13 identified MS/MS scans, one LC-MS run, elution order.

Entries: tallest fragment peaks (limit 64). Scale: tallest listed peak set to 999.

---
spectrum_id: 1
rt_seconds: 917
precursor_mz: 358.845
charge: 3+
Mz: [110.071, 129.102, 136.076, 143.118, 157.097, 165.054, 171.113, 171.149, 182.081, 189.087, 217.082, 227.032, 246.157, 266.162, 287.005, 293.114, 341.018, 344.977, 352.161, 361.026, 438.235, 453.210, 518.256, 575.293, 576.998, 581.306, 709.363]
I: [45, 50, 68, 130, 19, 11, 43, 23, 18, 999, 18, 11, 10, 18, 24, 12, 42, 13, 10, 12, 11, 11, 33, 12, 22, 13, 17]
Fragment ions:
- y1 +Y, 182.081
- y3 +KQ, 438.235
- y4 +H, 575.293
- y2-NH3, 293.114
- a2, 157.097
- imm. H, 110.071
- imm. Y, 136.076
Possible identities:
1. SPTDVHKQY (fairly confident)
Modifications: none
Cleavages seen: 3 of 8

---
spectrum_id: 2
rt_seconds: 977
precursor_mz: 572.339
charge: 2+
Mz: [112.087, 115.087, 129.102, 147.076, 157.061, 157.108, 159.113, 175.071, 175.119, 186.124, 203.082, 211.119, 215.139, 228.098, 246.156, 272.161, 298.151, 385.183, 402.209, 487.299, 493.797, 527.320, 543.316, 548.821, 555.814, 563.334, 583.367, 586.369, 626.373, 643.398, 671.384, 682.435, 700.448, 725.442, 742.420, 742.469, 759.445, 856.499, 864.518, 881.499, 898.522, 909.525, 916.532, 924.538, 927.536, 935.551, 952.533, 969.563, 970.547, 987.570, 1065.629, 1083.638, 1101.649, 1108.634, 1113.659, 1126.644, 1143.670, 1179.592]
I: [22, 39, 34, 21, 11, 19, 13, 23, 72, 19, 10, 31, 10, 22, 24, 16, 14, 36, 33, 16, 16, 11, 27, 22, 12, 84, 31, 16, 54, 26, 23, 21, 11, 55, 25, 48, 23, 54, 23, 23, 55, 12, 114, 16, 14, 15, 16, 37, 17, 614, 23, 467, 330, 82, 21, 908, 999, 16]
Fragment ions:
- y1 +R, 175.119
- y2 +A, 246.156
- y6, 643.398
- y7 +V, 742.469
- b2 +SS, 175.071
- b4 +AR, 402.209
- b7 +VGL, 671.384
- b8 +A, 742.420
- b9 +R, 898.522
- b10 +A, 969.563
- y1-H2O, 157.108
- y6-NH3, 626.373
- y7-NH3, 725.442
- b2-H2O, 157.061
- b3-H2O, 228.098
- b4-NH3, 385.183
- b9-NH3, 881.499
- b10-NH3, 952.533
- a2, 147.076
- parent-H2O²⁺, 563.334
- parent, 1143.670
- imm. R-NH3, 112.087
Possible identities:
1. SSARVGLARAR (fairly confident)
Modifications: none
Cleavages seen: 7 of 10

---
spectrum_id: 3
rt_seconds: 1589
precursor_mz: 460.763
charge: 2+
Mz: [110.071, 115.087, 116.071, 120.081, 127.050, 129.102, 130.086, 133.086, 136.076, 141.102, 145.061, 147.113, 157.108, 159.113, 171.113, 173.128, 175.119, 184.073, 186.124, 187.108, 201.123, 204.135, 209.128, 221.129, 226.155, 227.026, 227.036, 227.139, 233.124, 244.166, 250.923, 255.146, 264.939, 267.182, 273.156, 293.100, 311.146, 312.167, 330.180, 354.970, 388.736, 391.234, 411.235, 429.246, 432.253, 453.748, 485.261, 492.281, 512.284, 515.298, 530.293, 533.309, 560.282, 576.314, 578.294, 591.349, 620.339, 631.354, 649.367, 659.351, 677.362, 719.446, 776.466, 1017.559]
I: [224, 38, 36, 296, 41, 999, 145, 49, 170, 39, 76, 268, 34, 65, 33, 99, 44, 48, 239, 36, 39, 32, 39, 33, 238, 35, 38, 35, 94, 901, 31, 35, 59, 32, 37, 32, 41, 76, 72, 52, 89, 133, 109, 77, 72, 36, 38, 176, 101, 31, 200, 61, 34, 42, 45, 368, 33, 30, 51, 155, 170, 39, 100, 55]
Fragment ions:
- y1 +K, 147.113
- y2 +P, 244.166
- y3 +F, 391.234
- y4 +T, 492.281
- y5 +V, 591.349
- y6 +K, 719.446
- y7 +G, 776.466
- y7²⁺, 388.736
- y8²⁺ +S, 432.253
- b2 +GS, 145.061
- b4 +GK, 330.180
- b5 +V, 429.246
- b6 +T, 530.293
- b7 +F, 677.362
- y1-H2O, 129.102
- y1-NH3, 130.086
- y2-H2O, 226.155
- y2-NH3, 227.139
- b2-H2O, 127.050
- b3-H2O, 184.073
- b4-H2O, 312.167
- b5-H2O, 411.235
- b6-H2O, 512.284
- b7-H2O, 659.351
- a7, 649.367
- internal VT-CO, 173.128
- internal GK, 186.124
- internal VT, 201.123
- internal SGK-H2O, 255.146
- internal SGK, 273.156
- imm. F, 120.081
Possible identities:
1. GSGKVTFPK (confident)
Modifications: none
Cleavages seen: 8 of 8

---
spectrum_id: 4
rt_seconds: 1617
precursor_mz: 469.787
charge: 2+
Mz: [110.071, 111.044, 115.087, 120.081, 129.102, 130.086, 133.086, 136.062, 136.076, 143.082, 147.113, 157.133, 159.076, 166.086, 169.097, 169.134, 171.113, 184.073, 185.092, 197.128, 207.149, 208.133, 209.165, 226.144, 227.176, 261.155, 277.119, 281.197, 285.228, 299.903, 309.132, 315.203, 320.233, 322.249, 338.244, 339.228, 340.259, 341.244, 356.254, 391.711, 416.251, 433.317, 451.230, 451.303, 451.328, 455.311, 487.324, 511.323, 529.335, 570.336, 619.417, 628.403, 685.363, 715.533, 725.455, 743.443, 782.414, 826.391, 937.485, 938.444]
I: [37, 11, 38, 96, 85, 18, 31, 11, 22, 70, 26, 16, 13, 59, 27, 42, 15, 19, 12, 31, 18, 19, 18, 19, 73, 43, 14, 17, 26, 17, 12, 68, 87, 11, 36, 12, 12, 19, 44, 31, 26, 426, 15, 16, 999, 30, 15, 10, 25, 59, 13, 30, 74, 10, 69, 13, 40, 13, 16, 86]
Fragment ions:
- y1 +K, 147.113
- y3 +PA, 315.203
- y4 +T, 416.251
- y5 +L, 529.335
- y6 +V, 628.403
- y7 +P, 725.455
- b2 +AA, 143.082
- y1-H2O, 129.102
- y1-NH3, 130.086
- y5-H2O, 511.323
- a2, 115.087
Possible identities:
1. AAAPVLTPAK (fairly confident)
Modifications: none
Cleavages seen: 7 of 9

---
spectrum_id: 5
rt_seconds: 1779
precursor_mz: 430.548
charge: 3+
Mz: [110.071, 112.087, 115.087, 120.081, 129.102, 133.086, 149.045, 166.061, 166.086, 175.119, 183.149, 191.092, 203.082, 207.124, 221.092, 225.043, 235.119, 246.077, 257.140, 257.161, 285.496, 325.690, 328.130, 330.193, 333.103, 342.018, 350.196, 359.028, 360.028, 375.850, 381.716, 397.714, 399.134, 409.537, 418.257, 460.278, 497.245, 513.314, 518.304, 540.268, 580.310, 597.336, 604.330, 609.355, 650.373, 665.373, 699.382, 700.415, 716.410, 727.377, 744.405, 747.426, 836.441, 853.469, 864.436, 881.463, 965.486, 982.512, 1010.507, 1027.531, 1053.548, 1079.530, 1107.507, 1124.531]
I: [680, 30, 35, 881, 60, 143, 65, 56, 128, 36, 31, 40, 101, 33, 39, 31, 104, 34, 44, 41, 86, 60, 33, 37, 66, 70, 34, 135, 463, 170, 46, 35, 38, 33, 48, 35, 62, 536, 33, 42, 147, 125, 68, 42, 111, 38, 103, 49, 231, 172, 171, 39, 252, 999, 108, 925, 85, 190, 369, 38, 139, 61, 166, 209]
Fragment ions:
- y1 +F, 166.086
- b3 +RFR, 460.278
- b4 +H, 597.336
- b5 +F, 744.405
- b6 +H, 881.463
- b7 +E, 1010.507
- b4-NH3, 580.310
- b5-NH3, 727.377
- b6-NH3, 864.436
- b7-NH3²⁺, 497.245
- a5, 716.410
- a6, 853.469
- a7, 982.512
- imm. H, 110.071
- imm. R-NH3, 112.087
- imm. F, 120.081
Possible identities:
1. RFRHFHENF (confident)
Modifications: none
Cleavages seen: 6 of 8

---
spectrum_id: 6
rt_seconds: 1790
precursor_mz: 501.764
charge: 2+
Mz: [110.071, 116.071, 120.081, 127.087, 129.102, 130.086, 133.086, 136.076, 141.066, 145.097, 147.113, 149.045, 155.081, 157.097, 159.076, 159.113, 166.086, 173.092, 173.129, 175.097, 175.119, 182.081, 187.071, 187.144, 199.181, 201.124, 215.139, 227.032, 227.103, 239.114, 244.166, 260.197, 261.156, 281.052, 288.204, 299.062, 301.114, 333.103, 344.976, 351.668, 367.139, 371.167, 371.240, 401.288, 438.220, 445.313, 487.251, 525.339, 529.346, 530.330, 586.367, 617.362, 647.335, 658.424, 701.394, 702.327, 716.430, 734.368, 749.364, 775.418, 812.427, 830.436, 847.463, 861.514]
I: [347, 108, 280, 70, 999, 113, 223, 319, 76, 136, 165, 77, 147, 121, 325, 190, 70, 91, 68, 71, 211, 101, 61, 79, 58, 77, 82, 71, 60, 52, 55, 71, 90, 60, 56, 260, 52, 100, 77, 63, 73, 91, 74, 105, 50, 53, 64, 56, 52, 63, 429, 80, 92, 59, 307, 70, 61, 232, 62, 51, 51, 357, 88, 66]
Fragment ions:
- y1 +R, 175.119
- y2 +L, 288.204
- y3 +L, 401.288
- y4 +Q, 529.346
- y5 +G, 586.367
- y6 +D, 701.394
- y7 +E, 830.436
- b2 +AT, 173.092
- y7-H2O, 812.427
- b2-H2O, 155.081
- a2, 145.097
- internal DGQ, 301.114
Possible identities:
1. ATEDGQLLR (confident)
Modifications: none
Cleavages seen: 7 of 8

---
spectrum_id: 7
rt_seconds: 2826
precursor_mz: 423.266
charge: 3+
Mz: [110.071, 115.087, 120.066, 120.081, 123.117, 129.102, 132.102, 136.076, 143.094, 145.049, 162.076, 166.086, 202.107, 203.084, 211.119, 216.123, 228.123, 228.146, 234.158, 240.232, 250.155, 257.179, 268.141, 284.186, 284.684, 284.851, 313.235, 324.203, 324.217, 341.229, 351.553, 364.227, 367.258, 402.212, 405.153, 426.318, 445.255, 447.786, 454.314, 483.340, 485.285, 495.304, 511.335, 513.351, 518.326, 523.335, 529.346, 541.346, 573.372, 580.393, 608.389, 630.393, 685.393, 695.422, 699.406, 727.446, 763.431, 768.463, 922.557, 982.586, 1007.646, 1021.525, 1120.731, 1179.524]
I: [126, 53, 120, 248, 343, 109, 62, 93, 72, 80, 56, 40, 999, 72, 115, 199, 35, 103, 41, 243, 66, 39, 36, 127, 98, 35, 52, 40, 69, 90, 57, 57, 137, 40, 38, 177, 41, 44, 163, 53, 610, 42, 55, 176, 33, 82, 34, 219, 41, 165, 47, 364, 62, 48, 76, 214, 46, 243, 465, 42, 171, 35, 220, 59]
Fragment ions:
- y1 +T, 120.066
- y5, 573.372
- y6 +G, 630.393
- y7 +P, 727.446
- y7²⁺, 364.227
- b2 +AR, 228.146
- b3 +L, 341.229
- b4 +L, 454.314
- b5 +S, 541.346
- b7 +PG, 695.422
- b9 +AR, 922.557
- b10²⁺ +L, 518.326
- b2-NH3, 211.119
- b3-NH3, 324.203
- b5-H2O, 523.335
- a3, 313.235
- a4, 426.318
- a5, 513.351
- internal PGARL, 495.304
- internal PGARLI, 608.389
Possible identities:
1. ARLLSPGARLIT (confident)
Modifications: none
Cleavages seen: 9 of 11

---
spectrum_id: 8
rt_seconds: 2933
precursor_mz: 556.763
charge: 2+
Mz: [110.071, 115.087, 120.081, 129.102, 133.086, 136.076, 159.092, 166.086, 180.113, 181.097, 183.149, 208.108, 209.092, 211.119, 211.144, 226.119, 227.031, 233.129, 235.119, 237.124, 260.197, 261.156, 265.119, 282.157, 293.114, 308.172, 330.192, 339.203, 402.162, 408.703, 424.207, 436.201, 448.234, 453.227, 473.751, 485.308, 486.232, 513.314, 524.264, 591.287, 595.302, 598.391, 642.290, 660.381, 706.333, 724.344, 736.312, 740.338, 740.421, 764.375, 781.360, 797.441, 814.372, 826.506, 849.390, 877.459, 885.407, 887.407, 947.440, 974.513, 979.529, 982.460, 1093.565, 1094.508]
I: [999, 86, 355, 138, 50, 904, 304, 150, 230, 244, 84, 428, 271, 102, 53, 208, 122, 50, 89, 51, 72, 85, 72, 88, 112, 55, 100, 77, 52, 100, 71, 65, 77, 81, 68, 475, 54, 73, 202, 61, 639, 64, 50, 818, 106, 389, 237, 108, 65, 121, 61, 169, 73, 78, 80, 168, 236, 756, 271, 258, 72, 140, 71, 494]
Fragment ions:
- y1 +F, 166.086
- y3 +RM, 453.227
- y4 +A, 524.264
- y5 +A, 595.302
- y6 +E, 724.344
- y7 +Y, 887.407
- b2 +QP, 226.119
- b7²⁺, 408.703
- b8 +M, 947.440
- y3-NH3, 436.201
- y6-H2O, 706.333
- b2-H2O, 208.108
- b2-NH3, 209.092
- b6-H2O, 642.290
- imm. F, 120.081
- imm. Y, 136.076
Possible identities:
1. QPYEAARMF (confident)
Modifications: none
Cleavages seen: 7 of 8

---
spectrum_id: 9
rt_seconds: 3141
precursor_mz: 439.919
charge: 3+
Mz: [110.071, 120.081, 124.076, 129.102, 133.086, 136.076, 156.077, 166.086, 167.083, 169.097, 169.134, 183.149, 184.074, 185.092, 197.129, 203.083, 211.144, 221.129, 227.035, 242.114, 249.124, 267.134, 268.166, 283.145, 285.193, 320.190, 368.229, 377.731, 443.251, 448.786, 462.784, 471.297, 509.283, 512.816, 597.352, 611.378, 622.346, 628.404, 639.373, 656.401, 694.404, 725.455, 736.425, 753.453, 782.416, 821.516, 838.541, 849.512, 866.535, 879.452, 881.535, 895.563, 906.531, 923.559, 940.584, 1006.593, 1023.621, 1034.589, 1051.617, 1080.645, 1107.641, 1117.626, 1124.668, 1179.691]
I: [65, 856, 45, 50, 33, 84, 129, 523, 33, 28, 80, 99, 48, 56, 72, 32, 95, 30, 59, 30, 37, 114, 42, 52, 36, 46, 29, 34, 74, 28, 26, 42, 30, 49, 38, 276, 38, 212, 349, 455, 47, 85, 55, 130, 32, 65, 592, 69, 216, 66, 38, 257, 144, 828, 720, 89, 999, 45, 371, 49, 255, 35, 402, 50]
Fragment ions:
- y1 +F, 166.086
- y2 +T, 267.134
- b5, 656.401
- b6 +P, 753.453
- b7 +L, 866.535
- b8 +G, 923.559
- b9 +Q, 1051.617
- y2-H2O, 249.124
- b3-NH3, 443.251
- b5-NH3, 639.373
- b5-NH3²⁺, 320.190
- b6-NH3, 736.425
- b7-NH3, 849.512
- b8-NH3, 906.531
- b9-NH3, 1034.589
- a5, 628.404
- a6, 725.455
- a7, 838.541
- a8, 895.563
- a9, 1023.621
- internal PV-CO, 169.134
- internal PL-CO, 183.149
- internal PV, 197.129
- internal PL, 211.144
- internal PLG, 268.166
- imm. F, 120.081
Possible identities:
1. RFRPVPLGQTF (confident)
Modifications: none
Cleavages seen: 6 of 10

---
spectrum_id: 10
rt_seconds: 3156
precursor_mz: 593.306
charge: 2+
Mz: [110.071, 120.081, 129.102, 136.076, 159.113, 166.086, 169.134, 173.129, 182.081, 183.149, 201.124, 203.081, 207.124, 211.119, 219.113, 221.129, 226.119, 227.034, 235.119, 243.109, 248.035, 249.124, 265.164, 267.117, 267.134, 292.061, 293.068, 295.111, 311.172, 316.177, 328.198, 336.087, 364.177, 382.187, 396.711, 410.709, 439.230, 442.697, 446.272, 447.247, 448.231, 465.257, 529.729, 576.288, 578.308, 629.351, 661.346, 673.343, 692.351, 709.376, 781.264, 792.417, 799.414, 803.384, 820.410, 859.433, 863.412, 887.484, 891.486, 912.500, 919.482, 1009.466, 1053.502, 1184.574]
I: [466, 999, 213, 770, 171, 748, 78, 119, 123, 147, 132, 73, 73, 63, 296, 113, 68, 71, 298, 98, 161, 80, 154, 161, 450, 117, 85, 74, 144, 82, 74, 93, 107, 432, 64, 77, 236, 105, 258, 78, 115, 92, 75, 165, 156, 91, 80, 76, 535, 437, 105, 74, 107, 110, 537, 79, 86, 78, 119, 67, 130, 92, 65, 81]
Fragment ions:
- y1 +F, 166.086
- y2 +T, 267.134
- b3 +FPH, 382.187
- b5 +PV, 578.308
- b6 +N, 692.351
- b7 +Q, 820.410
- b7²⁺, 410.709
- b8 +V, 919.482
- y2-H2O, 249.124
- b3-H2O, 364.177
- b7-NH3, 803.384
- a7, 792.417
- a8, 891.486
- internal VT-CO, 173.129
- internal VT, 201.124
- internal PH-CO, 207.124
- internal PH, 235.119
- internal NQ, 243.109
- internal PVN, 311.172
- internal PVNQ, 439.230
- internal HPVN, 448.231
- internal PHPVNQ, 673.343
- imm. H, 110.071
- imm. F, 120.081
Possible identities:
1. FPHPVNQVTF (confident)
Modifications: none
Cleavages seen: 6 of 9

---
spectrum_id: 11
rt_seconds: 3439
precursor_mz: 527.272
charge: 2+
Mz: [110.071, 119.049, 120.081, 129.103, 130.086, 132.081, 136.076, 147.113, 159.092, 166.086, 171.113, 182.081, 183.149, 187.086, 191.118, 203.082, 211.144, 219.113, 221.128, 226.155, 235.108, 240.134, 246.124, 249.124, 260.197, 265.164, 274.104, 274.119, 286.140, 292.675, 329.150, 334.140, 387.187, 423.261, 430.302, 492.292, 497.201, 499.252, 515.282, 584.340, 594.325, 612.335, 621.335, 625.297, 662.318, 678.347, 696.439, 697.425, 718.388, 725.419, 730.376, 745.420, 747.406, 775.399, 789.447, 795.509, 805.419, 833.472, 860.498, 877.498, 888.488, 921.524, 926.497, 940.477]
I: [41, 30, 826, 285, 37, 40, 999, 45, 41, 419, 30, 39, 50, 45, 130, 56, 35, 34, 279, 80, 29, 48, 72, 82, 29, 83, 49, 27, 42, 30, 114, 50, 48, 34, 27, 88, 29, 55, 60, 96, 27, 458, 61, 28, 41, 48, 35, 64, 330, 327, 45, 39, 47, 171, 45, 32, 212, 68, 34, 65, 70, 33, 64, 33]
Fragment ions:
- y1 +F, 166.086
- y4 +GRL, 492.292
- y5 +E, 621.335
- y6 +P, 718.388
- y7 +S, 805.419
- b2 +TF, 249.124
- a2, 221.128
- imm. F, 120.081
Possible identities:
1. TFSPEGRLF (confident)
Modifications: none
Cleavages seen: 5 of 8

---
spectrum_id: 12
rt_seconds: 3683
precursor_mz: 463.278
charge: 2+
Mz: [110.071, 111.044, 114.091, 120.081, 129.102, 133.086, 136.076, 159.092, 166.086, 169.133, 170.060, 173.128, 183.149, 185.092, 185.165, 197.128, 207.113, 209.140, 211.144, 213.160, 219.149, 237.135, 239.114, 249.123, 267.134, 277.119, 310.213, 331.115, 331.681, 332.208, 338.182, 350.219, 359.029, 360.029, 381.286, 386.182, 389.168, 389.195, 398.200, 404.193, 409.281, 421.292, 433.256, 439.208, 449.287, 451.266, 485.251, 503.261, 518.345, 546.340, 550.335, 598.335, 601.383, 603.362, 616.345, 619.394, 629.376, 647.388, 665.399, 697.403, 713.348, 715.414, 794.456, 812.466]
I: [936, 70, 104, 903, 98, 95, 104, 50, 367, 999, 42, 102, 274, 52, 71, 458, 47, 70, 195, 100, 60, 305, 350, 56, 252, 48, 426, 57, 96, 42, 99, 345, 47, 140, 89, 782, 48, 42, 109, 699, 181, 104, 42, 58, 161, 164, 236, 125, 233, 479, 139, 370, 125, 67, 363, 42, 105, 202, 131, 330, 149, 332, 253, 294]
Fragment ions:
- y1 +F, 166.086
- y2 +T, 267.134
- y3 +H, 404.193
- y4 +V, 503.261
- y5 +L, 616.345
- y6 +V, 715.414
- y7 +P, 812.466
- b2 +LP, 211.144
- b3 +V, 310.213
- y2-H2O, 249.123
- y3-H2O, 386.182
- y4-H2O, 485.251
- y5-H2O, 598.335
- y6-H2O, 697.403
- y7-H2O, 794.456
- a2, 183.149
- internal PV-CO, 169.133
- internal VL-CO, 185.165
- internal PV, 197.128
- internal VH-CO, 209.140
- internal VL, 213.160
- internal VH, 237.135
- internal HT, 239.114
- internal VHT, 338.182
- internal LVH, 350.219
- internal PVLV, 409.281
- internal VLVH, 449.287
- internal LVHT, 451.266
- internal PVLVH, 546.340
- internal PVLVHT, 647.388
- imm. H, 110.071
- imm. F, 120.081
Possible identities:
1. LPVLVHTF (confident)
Modifications: none
Cleavages seen: 7 of 7

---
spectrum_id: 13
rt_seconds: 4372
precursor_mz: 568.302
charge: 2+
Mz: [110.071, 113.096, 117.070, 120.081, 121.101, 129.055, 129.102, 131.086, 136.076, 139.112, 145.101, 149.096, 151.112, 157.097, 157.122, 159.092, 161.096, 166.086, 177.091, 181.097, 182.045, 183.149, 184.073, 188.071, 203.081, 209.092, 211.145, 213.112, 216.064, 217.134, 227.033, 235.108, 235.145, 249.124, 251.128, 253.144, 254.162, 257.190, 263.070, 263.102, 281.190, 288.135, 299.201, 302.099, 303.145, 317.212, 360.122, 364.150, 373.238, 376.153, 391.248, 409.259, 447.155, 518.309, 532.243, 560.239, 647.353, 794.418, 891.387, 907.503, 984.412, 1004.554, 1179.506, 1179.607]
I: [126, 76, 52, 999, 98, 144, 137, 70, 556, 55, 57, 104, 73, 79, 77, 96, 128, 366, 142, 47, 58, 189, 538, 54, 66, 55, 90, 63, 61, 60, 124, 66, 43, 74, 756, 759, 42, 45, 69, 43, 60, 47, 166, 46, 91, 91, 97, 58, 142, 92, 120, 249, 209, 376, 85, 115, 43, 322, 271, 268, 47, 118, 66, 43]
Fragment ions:
- y1 +F, 166.086
- y4 +PRV, 518.309
- y5 +E, 647.353
- y6 +F, 794.418
- y7 +L, 907.503
- y8 +P, 1004.554
- imm. F, 120.081
Possible identities:
1. MPLFEPRVF (confident)
Modifications: none
Cleavages seen: 6 of 8

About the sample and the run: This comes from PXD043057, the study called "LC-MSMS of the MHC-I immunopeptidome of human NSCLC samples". In terms of species, the sample is from Homo sapiens. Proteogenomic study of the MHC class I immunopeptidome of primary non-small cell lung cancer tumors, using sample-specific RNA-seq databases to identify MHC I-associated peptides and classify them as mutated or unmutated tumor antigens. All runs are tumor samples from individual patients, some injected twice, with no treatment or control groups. The sample: material: lung tumor tissue; clinical group: non-small cell lung carcinoma; extract: MHC class I immunoprecipitation (W6/32), eluted peptides. The workflow contained no protease digestion step. The mass spectrometer was orbitrap.